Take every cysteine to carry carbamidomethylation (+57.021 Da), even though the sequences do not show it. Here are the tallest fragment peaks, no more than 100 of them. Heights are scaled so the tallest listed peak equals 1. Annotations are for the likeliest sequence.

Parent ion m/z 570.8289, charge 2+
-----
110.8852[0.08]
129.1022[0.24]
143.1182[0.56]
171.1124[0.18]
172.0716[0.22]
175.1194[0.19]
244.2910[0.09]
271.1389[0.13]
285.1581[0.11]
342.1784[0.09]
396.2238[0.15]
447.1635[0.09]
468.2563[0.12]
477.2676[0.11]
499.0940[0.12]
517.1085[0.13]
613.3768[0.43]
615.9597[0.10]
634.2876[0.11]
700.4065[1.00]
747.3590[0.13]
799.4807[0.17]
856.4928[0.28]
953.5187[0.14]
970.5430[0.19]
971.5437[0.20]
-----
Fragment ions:
  175.1194 y1
  613.3768 y4
  700.4065 y5
  799.4807 y6
  856.4928 y7
  970.5430 y8
  171.1124 b2
  285.1581 b3
  342.1784 b4
  953.5187 y8-NH3
  477.2676 y8-NH3++
  143.1182 a2
  172.0716 int(NG)
  271.1389 int(NGV)
  971.5437 y8 isotope
Sequence: GINGVSPK[GG]VR (0.99)
Elemental formula: C48H85N17O15
Theoretical neutral mass: 1139.6411 Da
Matched intensity: 75%
Organism: Homo sapiens
Residues the ladder does not order: G1-I2, P7-V9

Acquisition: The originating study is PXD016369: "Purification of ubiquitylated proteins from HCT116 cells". Species: Homo sapiens. Recorded for this sample: strain: HCT116; material: cells; health: colon carcinoma; treatment: untreated; dose: 0 M; time: 0 min; extract: di-Gly peptide enrichment of TUBE-captured ubiquitylated proteins. Enzyme used for proteolysis: trypsin. Mass spectrometer: Q Exactive.